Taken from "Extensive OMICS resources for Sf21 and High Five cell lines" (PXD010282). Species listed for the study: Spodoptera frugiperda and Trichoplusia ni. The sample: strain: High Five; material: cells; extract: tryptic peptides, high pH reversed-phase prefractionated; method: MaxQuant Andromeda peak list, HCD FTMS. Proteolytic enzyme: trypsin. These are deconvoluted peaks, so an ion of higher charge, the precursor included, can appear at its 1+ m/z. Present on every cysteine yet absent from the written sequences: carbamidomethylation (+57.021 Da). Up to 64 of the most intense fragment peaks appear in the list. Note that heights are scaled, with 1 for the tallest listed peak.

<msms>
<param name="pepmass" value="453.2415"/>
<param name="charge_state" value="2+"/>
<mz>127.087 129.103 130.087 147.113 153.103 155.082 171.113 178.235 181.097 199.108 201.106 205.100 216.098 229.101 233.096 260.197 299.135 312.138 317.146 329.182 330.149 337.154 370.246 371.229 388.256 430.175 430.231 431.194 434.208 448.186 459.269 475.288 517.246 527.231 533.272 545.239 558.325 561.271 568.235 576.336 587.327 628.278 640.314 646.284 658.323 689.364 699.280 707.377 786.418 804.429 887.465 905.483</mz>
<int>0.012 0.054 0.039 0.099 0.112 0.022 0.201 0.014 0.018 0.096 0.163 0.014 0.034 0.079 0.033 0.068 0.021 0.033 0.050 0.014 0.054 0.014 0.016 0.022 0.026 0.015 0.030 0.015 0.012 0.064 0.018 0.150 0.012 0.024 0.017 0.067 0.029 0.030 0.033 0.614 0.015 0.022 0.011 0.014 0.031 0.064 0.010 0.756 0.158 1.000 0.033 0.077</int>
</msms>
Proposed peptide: TPMTSQIK
Reliability: 0.99
Mods: none | Elemental formula: C38H68N10O13S | Explained intensity: 90% | Precursor neutral mass: 904.468 Da
What each peak is:
129.103  y1-H2O
130.087  y1-NH3
147.113  y1
171.113  a2
181.097  b2-H2O
199.108  b2
201.106  internal PM-CO
205.100  internal MT-CO
216.098  internal SQ
229.101  internal PM
233.096  internal MT
260.197  y2
299.135  internal TSQ-H2O
312.138  b3-H2O
317.146  internal TSQ
329.182  internal SQI
330.149  b3
370.246  y3-H2O
371.229  y3-NH3
388.256  y3
430.231  internal TSQI
431.194  b4
448.186  internal MTSQ
475.288  y4
545.239  internal PMTSQ
558.325  y5-H2O
576.336  y5
628.278  b6-H2O
646.284  b6
658.323  internal PMTSQI
689.364  y6-H2O
707.377  y6
786.418  y7-H2O
804.429  y7